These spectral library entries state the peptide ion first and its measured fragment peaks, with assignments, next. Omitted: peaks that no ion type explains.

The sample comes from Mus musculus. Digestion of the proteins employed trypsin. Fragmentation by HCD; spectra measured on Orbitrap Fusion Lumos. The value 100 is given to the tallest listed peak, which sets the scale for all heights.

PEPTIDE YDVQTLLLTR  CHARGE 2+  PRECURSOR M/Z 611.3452
136.075/58.7 <immonium Y>
175.118/30.6 <y1>
251.102/35.1 <a2>
276.167/14.2 <y2>
279.097/63.7 <b2>
329.179/4.5 <internal VQT>
343.162/5.8 <internal DVQ>
378.167/9.8 <b3>
389.250/20.5 <y3>
413.760/6.6 <y7-H2O²⁺>
502.334/35.2 <y4>
615.418/29.3 <y5>
716.466/100.0 <y6>
816.408/7.8 <b7-NH3>
826.517/13.9 <y7-H2O>
827.501/18.8 <y7-NH3>
844.521/86.0 <y7>
943.595/32.5 <y8>
1041.591/6.3 <y9-NH3>
1058.624/12.9 <y9>
1059.625/14.8 <y9 isotope>
Probability correct: 99%

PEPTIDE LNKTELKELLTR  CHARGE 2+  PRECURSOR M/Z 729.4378
175.118/30.6 <y1>
200.140/11.9 <a2>
211.107/7.5 <b2-NH3>
228.134/25.8 <b2>
243.144/11.9 <internal NK>
276.166/5.3 <y2>
339.203/10.4 <b3-NH3>
356.228/6.5 <b3>
389.254/12.9 <y3>
440.255/8.8 <b4-NH3>
457.277/20.3 <b4>
502.337/16.7 <y4>
551.831/7.9 <y9²⁺>
568.309/7.1 <b5-H2O>
586.320/14.2 <b5>
607.362/6.9 <y10-NH3²⁺>
615.878/60.2 <y10²⁺>
631.381/29.9 <y5>
664.388/9.8 <y11-NH3²⁺>
672.902/43.9 <y11²⁺>
720.436/21.6 <p-H2O²⁺>
720.932/53.5 <p-NH3²⁺>
759.479/49.9 <y6>
872.563/46.1 <y7>
1001.610/63.3 <y8>
1052.587/8.6 <b9-NH3>
1069.626/8.0 <b9>
1084.641/16.7 <y9-H2O>
1102.657/100.0 <y9>
1230.736/17.4 <y10>
Probability correct: 99%